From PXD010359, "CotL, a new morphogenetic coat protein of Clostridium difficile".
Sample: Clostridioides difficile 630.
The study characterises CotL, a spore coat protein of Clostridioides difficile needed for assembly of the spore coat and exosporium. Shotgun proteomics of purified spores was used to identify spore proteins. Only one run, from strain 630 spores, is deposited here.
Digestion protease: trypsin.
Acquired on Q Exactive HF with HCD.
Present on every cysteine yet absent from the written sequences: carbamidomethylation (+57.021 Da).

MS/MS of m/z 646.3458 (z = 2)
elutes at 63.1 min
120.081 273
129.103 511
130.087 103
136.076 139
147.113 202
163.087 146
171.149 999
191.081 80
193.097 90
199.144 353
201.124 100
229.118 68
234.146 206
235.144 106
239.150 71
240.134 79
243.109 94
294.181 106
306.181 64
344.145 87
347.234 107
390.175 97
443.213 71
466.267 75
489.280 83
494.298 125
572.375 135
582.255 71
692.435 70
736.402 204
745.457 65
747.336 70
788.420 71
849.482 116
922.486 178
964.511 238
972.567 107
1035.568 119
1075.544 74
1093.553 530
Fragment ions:
147.11,y1
234.15,y2
347.23,y3
494.30,y4
736.40,y6
849.48,y7
964.51,y8
1093.55,y9
199.14,b2
443.21,b4
129.10,y1-H2O
130.09,y1-NH3
1075.54,y9-H2O
171.15,a2
201.12,int(IS)
229.12,int(VE)
243.11,int(NQ)
344.15,int(VED)
390.18,int(NQF)
120.08,imm F
Proposed sequence: VVEDINQFISK
ID confidence: near certain, 99%
Competing matches: none
Mods: none
Formula: C58H94N14O19
Precursor error: -3.8 ppm
Intensity explained: 70%
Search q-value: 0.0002
Observed mass: 1290.677 Da
Residues whose order the peaks leave open: N6-Q7